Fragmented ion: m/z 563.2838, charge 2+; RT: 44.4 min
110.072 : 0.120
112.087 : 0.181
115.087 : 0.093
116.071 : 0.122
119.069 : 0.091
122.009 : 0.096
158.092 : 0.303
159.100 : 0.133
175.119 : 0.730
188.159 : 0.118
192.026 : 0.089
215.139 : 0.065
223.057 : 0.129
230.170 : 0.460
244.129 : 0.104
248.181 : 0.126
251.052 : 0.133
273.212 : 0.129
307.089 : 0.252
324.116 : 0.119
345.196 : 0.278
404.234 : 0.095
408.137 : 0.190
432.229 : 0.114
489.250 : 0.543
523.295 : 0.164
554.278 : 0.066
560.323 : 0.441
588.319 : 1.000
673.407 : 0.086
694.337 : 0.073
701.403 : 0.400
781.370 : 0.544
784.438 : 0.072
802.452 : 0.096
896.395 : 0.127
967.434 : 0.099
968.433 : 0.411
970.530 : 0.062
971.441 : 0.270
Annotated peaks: 175.119 = y1, 324.116 = y2, 694.337 = y6, 781.370 = y7, 345.196 = b1, 432.229 = b2, 489.250 = b3, 588.319 = b4, 701.403 = b5, 802.452 = b6, 158.092 = y1-NH3, 307.089 = y2-NH3, 408.137 = y3-NH3, 784.438 = b6-H2O, 404.234 = a2, 560.323 = a4, 673.407 = a5, 554.278 = parent-H2O++, 215.139 = internal-IT, 223.057 = internal-TC(+45.99)-CO, 244.129 = internal-SGV, 251.052 = internal-TC(+45.99), 112.087 = immonium R-NH3, 230.170 = intact tag
Top candidate: (+229.16)-DSGVITC(+45.99)R
P(correct): 0.99
PTMs: a TMT 6/10/11-plex tag on the N-terminus and methylthio (MMTS) blocking on C7
Chemical formula: C42[13C]4H81N12[15N]O15S2
Monoisotopic mass: 1124.5521 Da
Precursor error: +0.8 ppm
Backbone bonds with an ion: 7 of 7
Precursor neutral mass: 1124.553 Da
Residues whose order the peaks leave open: none

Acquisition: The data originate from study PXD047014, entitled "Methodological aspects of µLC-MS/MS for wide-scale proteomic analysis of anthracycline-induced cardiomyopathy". The sample analysed here came from Oryctolagus cuniculus. Sample conditions: strain: New Zealand White; material: left ventricular myocardium; tmt channels: daunorubicin-treated and saline control, 3 animals each. Peptides were produced with trypsin as the protease. Spectra from Q Exactive, fragmentation method HCD.